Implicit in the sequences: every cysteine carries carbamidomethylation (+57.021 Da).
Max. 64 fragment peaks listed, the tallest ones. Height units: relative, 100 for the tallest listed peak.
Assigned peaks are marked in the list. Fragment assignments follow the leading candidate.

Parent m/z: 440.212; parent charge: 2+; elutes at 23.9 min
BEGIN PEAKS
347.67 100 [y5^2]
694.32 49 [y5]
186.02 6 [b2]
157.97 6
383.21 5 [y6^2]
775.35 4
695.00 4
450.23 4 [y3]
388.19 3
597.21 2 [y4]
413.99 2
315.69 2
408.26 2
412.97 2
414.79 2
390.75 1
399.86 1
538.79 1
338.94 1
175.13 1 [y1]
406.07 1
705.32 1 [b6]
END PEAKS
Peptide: NAPM[Oxidation]FQR
Match confidence: 0.99
PTMs: oxidation on M4; Monoisotopic mass: 878.4069 Da; Intensity explained: 84%; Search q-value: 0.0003; Measured neutral mass: 878.409 Da; Stretches of unproven order: F5-Q6

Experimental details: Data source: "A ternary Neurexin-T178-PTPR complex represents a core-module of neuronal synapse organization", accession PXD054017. Species in the dataset: Mus musculus and Rattus norvegicus. The proteins underwent trypsin digestion. The experiment used CID for fragmentation. The fragment scans are low resolution (about ±0.5 m/z).